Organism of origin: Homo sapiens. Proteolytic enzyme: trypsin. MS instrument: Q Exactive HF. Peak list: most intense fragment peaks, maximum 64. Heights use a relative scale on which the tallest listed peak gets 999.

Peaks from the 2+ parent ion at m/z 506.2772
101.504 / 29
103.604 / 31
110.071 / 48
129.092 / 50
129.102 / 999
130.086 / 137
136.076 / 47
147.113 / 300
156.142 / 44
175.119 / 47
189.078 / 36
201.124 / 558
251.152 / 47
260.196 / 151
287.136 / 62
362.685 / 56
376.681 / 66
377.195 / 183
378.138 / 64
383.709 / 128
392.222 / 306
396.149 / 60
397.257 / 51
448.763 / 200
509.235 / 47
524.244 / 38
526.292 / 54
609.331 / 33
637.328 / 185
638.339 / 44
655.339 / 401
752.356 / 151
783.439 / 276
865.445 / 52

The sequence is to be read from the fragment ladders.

Precursor m/z = 506.2772, charge = 2+, neutral mass = 1010.540 Da.

y series, read from the C-terminus, beginning at water plus a proton (19.018):
y1 147.113: +128.095 = K
y2 260.196: +113.083 = L/I
y3 397.257: +137.061 = H
y4 526.292: +129.035 = E
y5 655.339: +129.047 = E
y6 783.439: +128.100 = K
Step from the final y ion to the whole peptide (MH+): 228.11 = a mass that would fit D + L/I, or E + V, or M + P

We read the b series from the N-terminus, starting from a proton (1.007):
b ion 752.356: +751.349 = a stretch that the mass alone does not identify
b ion 865.445: +113.089 = L/I
What remains between the final b ion and the whole peptide (MH+, less water)? 128.09 = K

These singly charged ions give only part of the sequence: <228.11>KEEHLK. Mass does not tell L from I, so L stands for either.

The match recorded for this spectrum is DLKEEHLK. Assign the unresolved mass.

228.11 Da is DL, whose residues add up to 228.111.
The peptide's calculated mass is 1010.540 Da.

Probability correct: 99%
Annotated peaks: 110.07 imm H; 129.10 y1-18; 130.09 y1-17; 147.11 y1; 201.12 a2; 251.15 int HL; 260.20 y2; 376.68 b6^2; 378.14 int EEH-18; 383.71 y6-17^2; 392.22 y6^2; 396.15 int EEH; 397.26 y3; 448.76 y7^2; 509.24 int EEHL; 524.24 int KEEH; 526.29 y4; 637.33 y5-18; 655.34 y5; 752.36 b6; 783.44 y6; 865.45 b7